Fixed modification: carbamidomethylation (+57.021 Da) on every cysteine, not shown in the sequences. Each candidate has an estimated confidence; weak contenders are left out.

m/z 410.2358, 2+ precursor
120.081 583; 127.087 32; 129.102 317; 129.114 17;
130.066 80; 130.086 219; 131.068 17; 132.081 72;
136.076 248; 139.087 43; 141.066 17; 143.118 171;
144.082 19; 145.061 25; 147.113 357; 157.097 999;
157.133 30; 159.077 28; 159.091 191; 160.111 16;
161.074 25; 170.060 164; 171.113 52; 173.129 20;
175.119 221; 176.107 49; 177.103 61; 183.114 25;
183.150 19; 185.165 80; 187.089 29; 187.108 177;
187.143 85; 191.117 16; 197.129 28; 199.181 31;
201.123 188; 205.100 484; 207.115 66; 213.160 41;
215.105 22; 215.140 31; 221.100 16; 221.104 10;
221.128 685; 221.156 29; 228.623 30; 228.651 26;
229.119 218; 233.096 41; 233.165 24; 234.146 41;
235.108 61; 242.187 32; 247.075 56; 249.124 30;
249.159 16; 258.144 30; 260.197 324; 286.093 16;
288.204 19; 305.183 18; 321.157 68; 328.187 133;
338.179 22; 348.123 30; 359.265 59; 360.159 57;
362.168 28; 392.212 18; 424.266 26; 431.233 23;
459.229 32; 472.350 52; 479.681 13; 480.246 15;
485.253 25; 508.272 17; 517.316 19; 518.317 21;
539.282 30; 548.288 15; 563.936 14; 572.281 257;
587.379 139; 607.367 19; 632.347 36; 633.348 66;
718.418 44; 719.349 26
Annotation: 147.113 -> y1, 260.197 -> y2, 359.265 -> y3, 472.350 -> y4, 587.379 -> y5, 718.418 -> y6, 233.096 -> b2, 348.123 -> b3, 129.102 -> y1-H2O, 130.086 -> y1-NH3, 242.187 -> y2-H2O, 205.100 -> a2, 328.187 -> internal DLV, 360.159 -> internal MDL, 459.229 -> internal MDLV
Candidate: TMDLVLK
Probability correct: 0.99
Other contenders: -
Modified residues: none; Elemental formula: C36H66N8O11S; Matched intensity: 28%; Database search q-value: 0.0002; Order not shown by the fragments: none

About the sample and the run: Proteolysis was carried out with trypsin. MS2 spectra: HCD, acquired on Q Exactive HF.